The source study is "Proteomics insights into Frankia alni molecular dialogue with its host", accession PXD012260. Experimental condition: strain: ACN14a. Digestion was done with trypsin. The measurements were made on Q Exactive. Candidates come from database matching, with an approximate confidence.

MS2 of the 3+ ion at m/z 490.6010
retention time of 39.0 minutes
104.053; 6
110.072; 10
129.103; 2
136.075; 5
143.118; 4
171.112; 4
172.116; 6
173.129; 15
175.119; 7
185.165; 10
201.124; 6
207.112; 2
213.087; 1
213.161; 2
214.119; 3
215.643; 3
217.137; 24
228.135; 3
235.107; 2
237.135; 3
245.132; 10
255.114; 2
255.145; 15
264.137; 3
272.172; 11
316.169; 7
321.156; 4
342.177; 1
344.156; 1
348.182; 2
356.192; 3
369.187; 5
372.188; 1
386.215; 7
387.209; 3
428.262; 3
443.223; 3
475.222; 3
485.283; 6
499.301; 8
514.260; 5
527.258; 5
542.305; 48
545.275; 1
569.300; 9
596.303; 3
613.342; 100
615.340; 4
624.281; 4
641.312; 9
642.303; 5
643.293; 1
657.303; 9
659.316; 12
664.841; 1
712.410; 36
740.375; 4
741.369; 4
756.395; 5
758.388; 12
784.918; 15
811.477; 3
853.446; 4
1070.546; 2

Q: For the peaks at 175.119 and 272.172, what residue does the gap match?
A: Gap: 97.053 | Match: proline (P) | Residue mass: 97.053

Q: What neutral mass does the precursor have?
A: The expression (m/z − 1.00728) × 3 evaluates to 1468.781 Da.

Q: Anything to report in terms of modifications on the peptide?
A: None.

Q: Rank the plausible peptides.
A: MLAAGTNVVAGVNPR (0.99)

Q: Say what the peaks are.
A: {"613.342": "y6", "542.305": "y5", "712.410": "y7", "217.137": "a2", "255.145": "y2-NH3", "659.316": "b7", "758.388": "b8", "272.172": "y2", "245.132": "b2", "569.300": "y12-NH3++", "641.312": "b7-H2O", "386.215": "y3", "175.119": "y1", "316.169": "b3", "485.283": "y4", "104.053": "immonium M", "369.187": "y3-NH3", "740.375": "b8-H2O", "143.118": "internal VA-CO", "171.112": "internal VA", "387.209": "b4", "811.477": "y8", "214.119": "internal NV", "228.135": "internal VAG", "342.177": "internal AGVN", "344.156": "internal AGTN", "545.275": "b6", "372.188": "internal GTNV"}

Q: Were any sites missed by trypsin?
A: Missed sites: 0.

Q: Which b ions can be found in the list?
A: b2, b3, b4, b6, b7 and b8.

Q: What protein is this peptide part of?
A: Succinate--CoA ligase [ADP-forming] subunit alpha (sucD, Q0RRJ9), residues 28 to 42.